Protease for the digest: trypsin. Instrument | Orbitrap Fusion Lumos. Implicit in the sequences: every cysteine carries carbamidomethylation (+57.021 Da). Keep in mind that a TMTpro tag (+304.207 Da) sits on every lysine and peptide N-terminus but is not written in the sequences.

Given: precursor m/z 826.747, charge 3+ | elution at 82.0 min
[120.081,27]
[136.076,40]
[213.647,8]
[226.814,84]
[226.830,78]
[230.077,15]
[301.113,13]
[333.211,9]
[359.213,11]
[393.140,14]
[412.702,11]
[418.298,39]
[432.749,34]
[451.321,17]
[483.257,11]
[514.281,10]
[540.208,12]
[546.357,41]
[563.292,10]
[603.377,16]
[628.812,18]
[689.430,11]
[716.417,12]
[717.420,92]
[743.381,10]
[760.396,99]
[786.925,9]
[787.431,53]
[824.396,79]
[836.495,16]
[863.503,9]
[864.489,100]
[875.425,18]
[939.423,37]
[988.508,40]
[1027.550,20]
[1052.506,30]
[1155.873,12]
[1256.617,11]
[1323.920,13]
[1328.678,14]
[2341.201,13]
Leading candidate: LQGNFYNDAVIDPYM[Oxidation]LER
Confidence: almost certain, 99%
Other candidates: none
Modified residues: oxidation on M15 | Theoretical neutral mass: 2477.2222 Da | Bond coverage: 10 of 17 | Residues whose order the peaks leave open: N7-D8, A9-V10, P13-R18
Interpreted peaks: 120.081: F immonium | 136.076: Y immonium | 230.077: int(ND) | 301.113: int(NDA) | 393.140: int(YND) | 412.702: y_6^2 | 418.298: b_1 | 540.208: int(FYND) | 546.357: b_2 | 603.377: b_3 | 689.430: a_4 | 717.420: b_4 | 760.396: y_6-64 | 824.396: y_6 | 836.495: a_5 | 864.489: b_5 | 875.425: y_7-64 | 939.423: y_7 | 988.508: y_8-64 | 1027.550: b_6 | 1052.506: y_8 | 1256.617: b_8